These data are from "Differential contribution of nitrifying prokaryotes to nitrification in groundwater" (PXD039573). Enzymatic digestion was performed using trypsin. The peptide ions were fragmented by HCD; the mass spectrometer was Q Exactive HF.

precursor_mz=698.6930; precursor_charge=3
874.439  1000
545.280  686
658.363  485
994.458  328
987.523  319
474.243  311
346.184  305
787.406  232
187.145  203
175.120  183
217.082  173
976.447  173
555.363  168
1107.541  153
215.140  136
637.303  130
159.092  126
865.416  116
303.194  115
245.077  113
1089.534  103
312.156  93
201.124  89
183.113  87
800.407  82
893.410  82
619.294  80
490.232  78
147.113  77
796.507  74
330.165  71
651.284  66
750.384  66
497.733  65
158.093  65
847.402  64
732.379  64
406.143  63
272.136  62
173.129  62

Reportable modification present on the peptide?
Yes. Modification(s): oxidation on M4.

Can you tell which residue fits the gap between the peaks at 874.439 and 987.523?
Difference 113.084, in line with leucine or isoleucine (L/I) (residue mass 113.084).

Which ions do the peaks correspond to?
158.093 [y1-NH3], 173.129 [internal-IS-CO], 175.120 [y1], 183.113 [internal-IS-H2O], 187.145 [a2], 201.124 [internal-IS], 215.140 [b2], 217.082 [internal-SE], 245.077 [internal-DE], 272.136 [y2-NH3], 312.156 [internal-ISE-H2O], 330.165 [internal-ISE], 346.184 [y3], 474.243 [y4], 490.232 [b4], 545.280 [y5], 619.294 [b5-H2O], 637.303 [b5], 658.363 [y6], 732.379 [b6-H2O], 750.384 [b6], 787.406 [y7], 847.402 [b7-H2O], 865.416 [b7], 874.439 [y8], 976.447 [b8-H2O], 987.523 [y9], 994.458 [b8], 1089.534 [b9-H2O], 1107.541 [b9]

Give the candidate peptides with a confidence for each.
TIQM[Oxidation]FLDEIISELAQGNR
Confidence in the match: 99%

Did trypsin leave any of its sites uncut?
No missed cleavages.

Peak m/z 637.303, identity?
It is b5 at m/z 637.303: the first 5 residues (TIQMF), charge 1+.